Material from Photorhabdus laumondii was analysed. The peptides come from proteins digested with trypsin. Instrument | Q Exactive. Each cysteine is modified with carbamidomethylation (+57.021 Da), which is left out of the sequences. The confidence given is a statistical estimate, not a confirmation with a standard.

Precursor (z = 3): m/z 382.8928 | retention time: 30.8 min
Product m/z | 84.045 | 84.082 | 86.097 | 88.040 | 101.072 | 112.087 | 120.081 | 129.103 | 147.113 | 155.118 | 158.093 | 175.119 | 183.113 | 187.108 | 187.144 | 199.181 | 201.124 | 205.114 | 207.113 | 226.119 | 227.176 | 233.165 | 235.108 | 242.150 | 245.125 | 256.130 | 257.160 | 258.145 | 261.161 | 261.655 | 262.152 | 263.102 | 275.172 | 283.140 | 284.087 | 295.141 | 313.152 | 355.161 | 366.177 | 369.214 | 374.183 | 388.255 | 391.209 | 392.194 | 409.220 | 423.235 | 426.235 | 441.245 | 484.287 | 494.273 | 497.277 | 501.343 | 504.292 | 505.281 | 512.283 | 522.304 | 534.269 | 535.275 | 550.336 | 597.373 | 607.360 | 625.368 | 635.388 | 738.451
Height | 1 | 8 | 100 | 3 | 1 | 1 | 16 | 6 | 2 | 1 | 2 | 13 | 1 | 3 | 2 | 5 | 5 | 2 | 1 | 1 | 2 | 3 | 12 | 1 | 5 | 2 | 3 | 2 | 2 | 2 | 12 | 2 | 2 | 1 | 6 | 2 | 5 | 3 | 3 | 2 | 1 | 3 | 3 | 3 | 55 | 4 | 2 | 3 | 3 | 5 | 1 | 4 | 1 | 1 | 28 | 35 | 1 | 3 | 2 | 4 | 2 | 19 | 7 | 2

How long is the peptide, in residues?
The peptide is 11 residues long.

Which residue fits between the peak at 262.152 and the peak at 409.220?
The difference is 147.068, which corresponds to phenylalanine (F), residue mass 147.068.

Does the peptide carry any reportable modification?
Negative.

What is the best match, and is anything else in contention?
KAGPSALIFSR (99%)

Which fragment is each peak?
86.097 immonium L/I, 409.220 y3, 522.304 y4, 512.283 b6, 625.368 b7, 120.081 b3-H2O++, 175.119 y1, 235.108 int FS, 262.152 y2, 84.082 immonium K-NH3, 635.388 y5, 494.273 b6-H2O, 199.181 int LI-CO, 245.125 y2-NH3, 313.152 int AGPS, 597.373 a7, 423.235 b5-H2O, 484.287 a6, 441.245 b5, 233.165 int IF-CO, 392.194 y3-NH3, 391.209 y3-H2O, 257.160 b3, 607.360 b7-H2O, 158.093 y1-NH3, 261.655 y4++, 256.130 int PSA, 738.451 b8, 227.176 int LI, 205.114 y3++, 261.161 int IF, 369.214 int PSAL, 112.087 immonium R-NH3, 505.281 y4-NH3, 504.292 y4-H2O, 207.113 int FS-CO, 183.113 b2-NH3, 226.119 int AGP

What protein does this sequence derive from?
Transketolase (tkt, A0A6L9JJE9), residues 510 to 520.